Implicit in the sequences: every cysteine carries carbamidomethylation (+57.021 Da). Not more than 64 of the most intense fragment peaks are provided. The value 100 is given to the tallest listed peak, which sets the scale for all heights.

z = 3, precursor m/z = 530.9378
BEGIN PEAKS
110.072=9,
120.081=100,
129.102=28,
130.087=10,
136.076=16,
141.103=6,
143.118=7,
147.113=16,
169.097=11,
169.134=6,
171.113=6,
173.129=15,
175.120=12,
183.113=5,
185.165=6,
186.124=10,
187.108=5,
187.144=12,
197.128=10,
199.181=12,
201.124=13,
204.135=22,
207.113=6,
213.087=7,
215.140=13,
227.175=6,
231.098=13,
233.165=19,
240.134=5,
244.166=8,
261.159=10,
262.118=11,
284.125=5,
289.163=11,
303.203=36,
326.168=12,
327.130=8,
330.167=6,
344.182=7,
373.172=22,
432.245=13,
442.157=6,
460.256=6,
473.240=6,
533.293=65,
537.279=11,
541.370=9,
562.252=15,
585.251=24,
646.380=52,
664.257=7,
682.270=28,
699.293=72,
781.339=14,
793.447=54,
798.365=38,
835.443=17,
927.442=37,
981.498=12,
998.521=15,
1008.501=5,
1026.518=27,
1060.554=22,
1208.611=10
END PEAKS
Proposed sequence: KEDPDNVFITEVGK, probability 0.99
Modifications: none
Chemical formula: C70H111N17O25
Precursor mass error: -1.3 ppm
Matched intensity: 66%
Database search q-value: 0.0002
Protein match: Uncharacterized protein (SMACR_06580, A0A8S8ZPQ5)
Order taken from the database: K1-D3, P4-D5
Annotation: 120.08 -> imm. F, 129.10 -> y1-H2O, 130.09 -> y1-NH3, 147.11 -> y1, 186.12 -> y2-H2O, 187.11 -> y2-NH3, 187.14 -> internal IT-CO, 197.13 -> internal IT-H2O, 204.14 -> y2, 213.09 -> internal DP, 215.14 -> internal IT, 231.10 -> internal TE, 233.17 -> internal FI-CO, 240.13 -> b2-H2O, 261.16 -> internal FI, 284.13 -> b5-H2O^2, 303.20 -> y3, 327.13 -> internal PDN, 330.17 -> internal TEV, 344.18 -> internal ITE, 373.17 -> b3, 432.25 -> y4, 442.16 -> internal DPDN, 533.29 -> y5, 585.25 -> b5, 646.38 -> y6, 682.27 -> b6-NH3, 699.29 -> b6, 781.34 -> b7-NH3, 793.45 -> y7, 798.37 -> b7

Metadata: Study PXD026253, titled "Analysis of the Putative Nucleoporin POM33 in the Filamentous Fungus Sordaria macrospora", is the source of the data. Taxonomy: Sordaria macrospora. The sample: material: mycelium; medium: biomalt maize medium (BMM), liquid; time: 3 days growth; extract: anti-TagRFP-T pulldown, in-gel tryptic digest. The digesting enzyme was trypsin. Data were collected on Q Exactive HF. These are deconvoluted peaks, so an ion of higher charge, the precursor included, can appear at its 1+ m/z.